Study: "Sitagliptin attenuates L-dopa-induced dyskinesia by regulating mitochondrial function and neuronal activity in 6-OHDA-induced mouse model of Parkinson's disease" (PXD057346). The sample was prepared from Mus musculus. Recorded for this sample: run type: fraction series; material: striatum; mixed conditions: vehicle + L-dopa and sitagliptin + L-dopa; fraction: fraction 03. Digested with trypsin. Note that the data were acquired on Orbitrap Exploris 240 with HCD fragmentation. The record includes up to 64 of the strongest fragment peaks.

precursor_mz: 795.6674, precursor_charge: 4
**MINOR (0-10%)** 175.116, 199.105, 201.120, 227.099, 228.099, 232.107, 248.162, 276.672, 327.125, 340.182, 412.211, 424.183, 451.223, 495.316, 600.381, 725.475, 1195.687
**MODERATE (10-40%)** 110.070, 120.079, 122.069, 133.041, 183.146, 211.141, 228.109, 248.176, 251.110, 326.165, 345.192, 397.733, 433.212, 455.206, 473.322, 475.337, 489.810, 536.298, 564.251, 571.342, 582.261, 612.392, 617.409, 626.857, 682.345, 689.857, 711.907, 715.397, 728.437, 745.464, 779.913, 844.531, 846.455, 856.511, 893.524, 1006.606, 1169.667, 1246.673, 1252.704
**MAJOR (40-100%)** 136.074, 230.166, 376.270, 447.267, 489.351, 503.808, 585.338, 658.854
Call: [TMT6plex]-KHGLEVIYM[Oxidation]IEPIDEYC[Carbamidomethyl]VQQLK[TMT6plex] (prob. 0.95); else K[TMT6plex]HGLEVIYM[Oxidation]IEPIDEYC[Carbamidomethyl]VQQLK[TMT6plex] (prob. 0.05)
Positional isomers that this scan does not fully resolve.
Chemical formula: C138[13C]8H233N31[15N]2O41S2
Theoretical neutral mass: 3178.6812 Da
Mass error: -12.8 ppm
Species: Mus musculus
Neutral mass: 3178.640 Da
Order not shown by the fragments: K1-H2, L4-E5, P12-C17
What each peak is (first sequence): 376.270 y1; 489.351 y2; 617.409 y3; 745.464 y4; 844.531 y5; 495.316 b2; 248.162 b2 2+; 276.672 b3 2+; 397.733 b5 2+; 893.524 b6; 447.267 b6 2+; 1006.606 b7; 503.808 b7 2+; 1169.667 b8; 585.338 b8 2+; 658.854 b9 2+; 715.397 b10 2+; 779.913 b11 2+; 600.381 y3-NH3; 728.437 y4-NH3; 1252.704 b9-CH4SO; 183.146 PI-CO internal; 199.105 EP-CO internal; 211.141 PI internal; 227.099 EP internal; 326.165 PID internal; 340.182 IEP internal; 424.183 IYM[Oxidation] internal; 455.206 EPID internal; 110.070 Imm-H; 133.041 Imm-C(cam); 136.074 Imm-Y; 230.166 cleaved tag